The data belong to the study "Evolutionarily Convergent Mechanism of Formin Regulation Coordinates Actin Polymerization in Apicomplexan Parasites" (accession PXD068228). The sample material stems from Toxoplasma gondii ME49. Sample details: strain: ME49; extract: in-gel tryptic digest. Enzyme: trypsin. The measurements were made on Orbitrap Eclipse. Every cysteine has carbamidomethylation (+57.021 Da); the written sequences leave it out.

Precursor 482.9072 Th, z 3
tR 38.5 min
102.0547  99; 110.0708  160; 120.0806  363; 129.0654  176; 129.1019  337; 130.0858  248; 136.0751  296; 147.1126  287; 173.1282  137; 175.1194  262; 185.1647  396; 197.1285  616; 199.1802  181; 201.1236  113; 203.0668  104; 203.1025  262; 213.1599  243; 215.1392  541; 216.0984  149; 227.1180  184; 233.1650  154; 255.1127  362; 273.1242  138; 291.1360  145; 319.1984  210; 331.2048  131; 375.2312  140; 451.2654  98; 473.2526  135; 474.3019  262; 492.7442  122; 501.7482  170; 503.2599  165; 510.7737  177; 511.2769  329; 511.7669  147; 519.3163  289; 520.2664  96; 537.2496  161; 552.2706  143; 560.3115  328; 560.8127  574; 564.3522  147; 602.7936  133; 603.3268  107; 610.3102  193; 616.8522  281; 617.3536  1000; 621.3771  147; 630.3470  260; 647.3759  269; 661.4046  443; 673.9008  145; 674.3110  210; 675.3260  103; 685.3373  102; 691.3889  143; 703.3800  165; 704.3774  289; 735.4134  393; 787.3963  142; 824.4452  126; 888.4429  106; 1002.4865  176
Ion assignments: 147.1126 -> y1 +K; 537.2496 -> y4 +M[+15.9949]GW; 674.3110 -> y5 +H; 787.3963 -> y6 +L; 888.4429 -> y7 +T; 1002.4865 -> y8 +N; 501.7482 -> y8 2+; 552.2706 -> y9 2+ +T; 602.7936 -> y10 2+ +T; 129.1019 -> y1-H2O; 130.0858 -> y1-NH3; 473.2526 -> y4-CH4SO; 610.3102 -> y5-CH4SO; 824.4452 -> y7-CH4SO; 492.7442 -> y8-H2O 2+; 102.0547 -> a1; 215.1392 -> a2; 110.0708 -> Imm-H
Ranked matches:
- EITTNTLHM[+15.9949]GWK: high
Modifications: oxidation on M9
Error: +1.7 ppm
Bonds covered: 8 of 11
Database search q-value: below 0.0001
Measured neutral mass: 1445.700 Da
Order not fixed by the main ion series: E1-I2, M9-W11